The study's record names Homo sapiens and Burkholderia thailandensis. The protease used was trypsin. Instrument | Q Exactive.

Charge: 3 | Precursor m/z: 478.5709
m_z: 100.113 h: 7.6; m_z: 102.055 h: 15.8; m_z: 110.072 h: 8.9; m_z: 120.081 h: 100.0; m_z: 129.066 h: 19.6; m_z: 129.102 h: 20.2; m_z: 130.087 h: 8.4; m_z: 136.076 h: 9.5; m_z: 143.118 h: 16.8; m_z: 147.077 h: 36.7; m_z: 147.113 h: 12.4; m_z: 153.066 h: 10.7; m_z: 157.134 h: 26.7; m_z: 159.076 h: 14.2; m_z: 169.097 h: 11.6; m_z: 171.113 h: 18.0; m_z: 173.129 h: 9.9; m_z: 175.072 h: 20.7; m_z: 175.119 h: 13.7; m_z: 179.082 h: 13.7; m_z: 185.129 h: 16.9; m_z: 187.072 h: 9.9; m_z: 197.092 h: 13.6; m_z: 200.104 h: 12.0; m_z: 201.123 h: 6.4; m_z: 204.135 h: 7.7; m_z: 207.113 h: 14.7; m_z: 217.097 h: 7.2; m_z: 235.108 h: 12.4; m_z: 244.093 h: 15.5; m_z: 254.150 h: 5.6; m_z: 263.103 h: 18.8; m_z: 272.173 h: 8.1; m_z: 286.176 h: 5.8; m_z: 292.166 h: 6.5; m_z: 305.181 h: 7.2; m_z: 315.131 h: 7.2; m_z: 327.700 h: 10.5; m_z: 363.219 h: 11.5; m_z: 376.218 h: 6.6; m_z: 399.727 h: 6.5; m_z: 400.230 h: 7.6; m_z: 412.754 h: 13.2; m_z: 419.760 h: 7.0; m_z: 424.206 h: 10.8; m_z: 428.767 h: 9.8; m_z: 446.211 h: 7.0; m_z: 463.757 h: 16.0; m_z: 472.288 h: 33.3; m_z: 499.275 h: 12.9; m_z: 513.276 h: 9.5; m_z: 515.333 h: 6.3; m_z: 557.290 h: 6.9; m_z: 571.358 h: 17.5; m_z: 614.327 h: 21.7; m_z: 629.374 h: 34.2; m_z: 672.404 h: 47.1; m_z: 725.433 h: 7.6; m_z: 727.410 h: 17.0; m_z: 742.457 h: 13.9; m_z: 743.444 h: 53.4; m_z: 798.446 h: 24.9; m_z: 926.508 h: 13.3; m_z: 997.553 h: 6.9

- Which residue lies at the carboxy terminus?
  Lysine [K].

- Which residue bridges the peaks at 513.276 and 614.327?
  The difference is 101.051, which corresponds to threonine (T), residue mass 101.048.

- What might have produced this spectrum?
  SSFDAGAALTHASAK
Assignment confidence: very strong

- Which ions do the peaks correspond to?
  110.072 H immonium
120.081 F immonium
129.102 y1-H2O
130.087 y1-NH3
147.077 a2
147.113 y1
175.072 b2
200.104 internal AGA
201.123 y2-NH3
244.093 internal DAG
286.176 internal ALT
305.181 y3
315.131 internal DAGA
376.218 y4
399.727 y8++
463.757 y10++
499.275 y11++
513.276 y5
614.327 y6
727.410 y7
798.446 y8
926.508 y10
997.553 y11

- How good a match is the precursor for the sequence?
  That is an error of -2.6 ppm, since the calculated m/z is 478.5722.

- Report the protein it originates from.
  STAS domain-containing protein (BTH_I2999, Q2SU96, Burkholderia thailandensis), residues 2 to 16.

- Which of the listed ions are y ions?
  y1, y3, y4, y5, y6, y7, y8, y10 and y11.